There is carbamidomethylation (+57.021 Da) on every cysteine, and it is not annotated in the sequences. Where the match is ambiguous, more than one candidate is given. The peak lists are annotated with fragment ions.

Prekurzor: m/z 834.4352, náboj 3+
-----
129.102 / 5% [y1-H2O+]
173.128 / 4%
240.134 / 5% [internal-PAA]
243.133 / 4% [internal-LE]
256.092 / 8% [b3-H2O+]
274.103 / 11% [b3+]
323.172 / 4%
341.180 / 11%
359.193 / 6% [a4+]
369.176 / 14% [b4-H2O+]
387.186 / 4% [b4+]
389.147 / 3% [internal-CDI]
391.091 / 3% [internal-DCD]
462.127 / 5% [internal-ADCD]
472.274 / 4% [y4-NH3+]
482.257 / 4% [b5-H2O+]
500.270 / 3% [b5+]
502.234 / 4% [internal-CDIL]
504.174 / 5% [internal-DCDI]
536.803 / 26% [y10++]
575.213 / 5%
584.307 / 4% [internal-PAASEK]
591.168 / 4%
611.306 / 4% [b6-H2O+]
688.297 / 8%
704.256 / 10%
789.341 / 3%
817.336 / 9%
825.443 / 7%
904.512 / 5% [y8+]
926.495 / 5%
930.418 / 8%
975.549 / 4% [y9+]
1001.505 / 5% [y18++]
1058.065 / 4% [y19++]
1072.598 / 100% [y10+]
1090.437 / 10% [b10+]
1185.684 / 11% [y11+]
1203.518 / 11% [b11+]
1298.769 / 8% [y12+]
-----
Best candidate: EGSILEADCDILIPAASEKQLTK (prob. 90%)
Elemental formula: C107H181N27O39S
Error: +4.3 ppm
Bonds covered: 9 of 22
Protein: Glutamate dehydrogenase 1, mitochondrial (GLUD1, P00367)
Species: Homo sapiens

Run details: Derived from Homo sapiens. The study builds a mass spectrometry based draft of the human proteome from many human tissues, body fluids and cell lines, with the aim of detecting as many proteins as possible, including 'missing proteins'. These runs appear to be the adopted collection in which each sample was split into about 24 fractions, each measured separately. Which fragmentation method? HCD.